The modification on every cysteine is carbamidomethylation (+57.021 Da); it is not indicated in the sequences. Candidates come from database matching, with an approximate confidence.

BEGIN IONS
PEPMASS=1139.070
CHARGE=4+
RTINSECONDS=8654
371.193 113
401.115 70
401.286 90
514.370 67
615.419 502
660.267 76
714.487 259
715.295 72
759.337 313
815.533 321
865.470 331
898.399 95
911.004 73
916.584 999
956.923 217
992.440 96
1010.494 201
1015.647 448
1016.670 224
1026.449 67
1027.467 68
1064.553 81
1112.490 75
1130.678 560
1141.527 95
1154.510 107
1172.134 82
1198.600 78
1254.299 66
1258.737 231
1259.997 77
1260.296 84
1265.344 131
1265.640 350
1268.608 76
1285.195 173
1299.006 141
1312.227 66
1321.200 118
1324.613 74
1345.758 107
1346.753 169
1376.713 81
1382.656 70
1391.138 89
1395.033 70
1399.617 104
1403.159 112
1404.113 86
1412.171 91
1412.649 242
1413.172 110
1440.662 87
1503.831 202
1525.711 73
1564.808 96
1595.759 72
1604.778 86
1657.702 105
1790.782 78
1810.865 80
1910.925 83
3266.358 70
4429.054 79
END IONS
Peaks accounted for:
y3+: 401.286
y4+: 514.370
y5+: 615.419
y6+: 714.487
y7+: 815.533
y8+: 916.584
y9+: 1015.647
y10+: 1130.678
y11+: 1258.737
y12+: 1345.758
y14+: 1503.831
y16++: 865.470
y24++: 1285.195
b3+: 371.193
b5+: 660.267
b6+: 759.337
b9+: 1141.527
b11+: 1399.617
b15++: 956.923
b16++: 992.440
b24++: 1412.171
b24-H2O++: 1403.159
y12+ iso1: 1346.753
Match: LEQCEVPEREEQEQQAEVSKPTPTPEGTSQDVTTVTLLLR at M+1
Confidence in the match: high
Next best: none in contention
Molecular formula: C191H315N53O73S
Explained intensity: 58%
Species: Homo sapiens
Measured neutral mass: 4552.251 Da (M+1 peak)
Order not shown by the fragments: L1-Q3, C4-E5, P7-R9, Q12-Q15, E17-T24, P25-E26, G27-T28, L38-R40

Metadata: Sample organism: Homo sapiens. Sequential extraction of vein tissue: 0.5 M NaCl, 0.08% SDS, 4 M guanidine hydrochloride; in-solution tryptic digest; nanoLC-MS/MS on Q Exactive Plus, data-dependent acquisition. The sample: material: saphenous vein tissue; clinical group: normal saphenous vein; extract: 4 M guanidine hydrochloride extract. The digesting enzyme was trypsin. Fragmentation was done with HCD.